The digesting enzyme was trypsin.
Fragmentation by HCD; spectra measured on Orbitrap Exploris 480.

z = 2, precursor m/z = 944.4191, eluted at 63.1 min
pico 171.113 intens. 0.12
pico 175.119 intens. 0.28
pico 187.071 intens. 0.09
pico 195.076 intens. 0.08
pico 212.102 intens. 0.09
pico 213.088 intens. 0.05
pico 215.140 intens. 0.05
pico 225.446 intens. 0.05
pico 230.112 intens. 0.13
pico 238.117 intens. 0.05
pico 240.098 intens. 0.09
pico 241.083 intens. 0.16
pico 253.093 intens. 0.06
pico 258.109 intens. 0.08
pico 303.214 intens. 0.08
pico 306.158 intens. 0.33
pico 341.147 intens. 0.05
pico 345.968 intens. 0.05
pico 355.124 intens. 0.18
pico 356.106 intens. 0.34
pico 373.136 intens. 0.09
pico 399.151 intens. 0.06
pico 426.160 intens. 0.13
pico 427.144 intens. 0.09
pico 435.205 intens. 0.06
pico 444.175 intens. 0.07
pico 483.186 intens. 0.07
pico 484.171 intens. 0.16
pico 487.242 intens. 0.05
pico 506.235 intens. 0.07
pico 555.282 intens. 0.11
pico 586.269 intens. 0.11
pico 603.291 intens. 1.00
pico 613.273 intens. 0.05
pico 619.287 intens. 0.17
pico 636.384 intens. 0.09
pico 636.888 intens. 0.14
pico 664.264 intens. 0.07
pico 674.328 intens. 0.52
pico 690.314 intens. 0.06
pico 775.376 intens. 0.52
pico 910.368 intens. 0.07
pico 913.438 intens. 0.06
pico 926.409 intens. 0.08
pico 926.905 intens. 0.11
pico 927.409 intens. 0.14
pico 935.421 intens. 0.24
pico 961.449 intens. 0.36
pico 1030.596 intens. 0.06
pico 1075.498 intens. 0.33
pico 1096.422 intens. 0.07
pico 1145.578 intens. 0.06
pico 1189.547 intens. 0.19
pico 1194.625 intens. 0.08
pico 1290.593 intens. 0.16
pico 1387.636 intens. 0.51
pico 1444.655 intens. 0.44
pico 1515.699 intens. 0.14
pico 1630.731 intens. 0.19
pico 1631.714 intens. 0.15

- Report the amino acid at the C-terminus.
  R (arginine).

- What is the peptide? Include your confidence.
    QEDAGPTNNWTAPAEMR	high

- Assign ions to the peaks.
  175.119 [y1]; 306.158 [y2]; 435.205 [y3]; 506.235 [y4]; 603.291 [y5]; 674.328 [y6]; 775.376 [y7]; 961.449 [y8]; 1075.498 [y9]; 1189.547 [y10]; 1290.593 [y11]; 1387.636 [y12]; 1444.655 [y13]; 1515.699 [y14]; 1630.731 [y15]; 258.109 [b2]; 373.136 [b3]; 444.175 [b4]; 586.269 [y5-17]; 240.098 [b2-18]; 241.083 [b2-17]; 355.124 [b3-18]; 356.106 [b3-17]; 426.160 [b4-18]; 427.144 [b4-17]; 483.186 [b5-18]; 484.171 [b5-17]; 910.368 [b9-17]; 1096.422 [b10-17]; 230.112 [a2]; 935.421 [precursor-18^2]; 187.071 [internal DA]; 341.147 [internal DAGP]; 613.273 [internal PTNNW]

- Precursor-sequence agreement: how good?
  Calculation gives m/z 944.4181, hence an error of +1.0 ppm.

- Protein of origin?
  Phosphoenolpyruvate carboxykinase [GTP] (pckG, Q1LHC7), residues 97 to 113.

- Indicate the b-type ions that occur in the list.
  b2, b3 and b4.

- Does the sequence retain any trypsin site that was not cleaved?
  No, none.